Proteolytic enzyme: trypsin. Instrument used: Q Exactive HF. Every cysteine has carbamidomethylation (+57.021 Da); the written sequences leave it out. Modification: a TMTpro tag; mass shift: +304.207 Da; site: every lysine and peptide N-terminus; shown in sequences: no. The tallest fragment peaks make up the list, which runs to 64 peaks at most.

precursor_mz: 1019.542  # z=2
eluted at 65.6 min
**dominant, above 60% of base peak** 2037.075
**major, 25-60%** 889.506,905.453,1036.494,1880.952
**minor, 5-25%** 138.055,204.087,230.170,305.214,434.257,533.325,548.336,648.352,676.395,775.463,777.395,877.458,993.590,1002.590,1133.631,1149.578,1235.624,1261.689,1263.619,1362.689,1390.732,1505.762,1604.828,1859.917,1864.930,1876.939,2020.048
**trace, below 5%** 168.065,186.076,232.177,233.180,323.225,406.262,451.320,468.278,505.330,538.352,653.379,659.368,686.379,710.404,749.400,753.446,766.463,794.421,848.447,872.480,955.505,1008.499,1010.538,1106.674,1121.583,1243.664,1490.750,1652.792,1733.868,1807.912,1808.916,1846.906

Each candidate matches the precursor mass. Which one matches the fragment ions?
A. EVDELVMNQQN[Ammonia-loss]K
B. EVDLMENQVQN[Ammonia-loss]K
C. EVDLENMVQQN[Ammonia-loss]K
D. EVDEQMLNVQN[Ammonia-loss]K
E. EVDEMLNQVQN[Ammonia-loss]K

Option D, EVDEQMLNVQN[Ammonia-loss]K.

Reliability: 90%
Matched peaks:
305.21,tag ion
406.26,a1
434.26,b1
451.32,y1
505.33,a2
533.33,b2
548.34,y2
648.35,b3
659.37,y3-17
676.40,y3
749.40,a4
775.46,y4
777.40,b4
872.48,y5-17
877.46,a5
889.51,y5
905.45,b5
1002.59,y6
1008.50,a6
1010.54,precursor-18^2
1036.49,b6
1121.58,a7
1133.63,y7
1149.58,b7
1235.62,a8
1261.69,y8
1263.62,b8
1362.69,b9
1390.73,y9
1490.75,b10
1505.76,y10
1604.83,y11